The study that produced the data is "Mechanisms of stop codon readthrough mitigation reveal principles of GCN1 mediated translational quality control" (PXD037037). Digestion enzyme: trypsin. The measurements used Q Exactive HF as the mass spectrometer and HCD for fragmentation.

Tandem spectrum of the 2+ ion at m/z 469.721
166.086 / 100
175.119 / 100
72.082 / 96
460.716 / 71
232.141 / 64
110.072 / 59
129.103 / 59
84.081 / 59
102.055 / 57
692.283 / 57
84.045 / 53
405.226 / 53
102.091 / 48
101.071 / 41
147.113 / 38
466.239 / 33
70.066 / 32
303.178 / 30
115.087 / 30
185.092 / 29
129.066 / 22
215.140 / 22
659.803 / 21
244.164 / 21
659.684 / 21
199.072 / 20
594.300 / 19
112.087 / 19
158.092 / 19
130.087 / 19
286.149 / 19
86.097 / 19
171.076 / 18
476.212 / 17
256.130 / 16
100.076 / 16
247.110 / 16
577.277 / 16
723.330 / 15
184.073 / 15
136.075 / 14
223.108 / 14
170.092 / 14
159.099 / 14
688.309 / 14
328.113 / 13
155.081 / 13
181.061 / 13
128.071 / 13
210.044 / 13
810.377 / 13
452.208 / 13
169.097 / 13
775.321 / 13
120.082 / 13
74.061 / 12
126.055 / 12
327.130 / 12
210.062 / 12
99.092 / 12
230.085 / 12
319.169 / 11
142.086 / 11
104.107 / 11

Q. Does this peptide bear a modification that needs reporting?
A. The answer is no.

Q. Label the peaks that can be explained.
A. 84.045 (E-H2O immonium) | 101.071 (a1+) | 102.055 (E immonium) | 112.087 (R-NH3 immonium) | 136.075 (Y immonium) | 158.092 (y1-NH3+) | 175.119 (y1+) | 199.072 (b2-NH3+) | 286.149 (y2-NH3+) | 303.178 (y2+) | 327.130 (b3-H2O+) | 328.113 (b3-NH3+) | 460.716 (precursor-H2O++) | 466.239 (y3+) | 577.277 (y4-NH3+) | 594.300 (y4+) | 810.377 (y6+)

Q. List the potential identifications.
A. QSEQYQR
P(correct): 99%

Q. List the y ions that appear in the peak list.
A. y1, y2, y3, y4 and y6.

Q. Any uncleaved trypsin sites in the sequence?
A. No missed sites.

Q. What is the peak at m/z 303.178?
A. The ion y2+ gives the peak at m/z 303.178; it corresponds to the last 2 residues (QR), charge 1+.

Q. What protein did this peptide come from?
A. Pre-mRNA-splicing factor CWC22 homolog (let-858, Q17336, Caenorhabditis elegans), residues 181 to 187.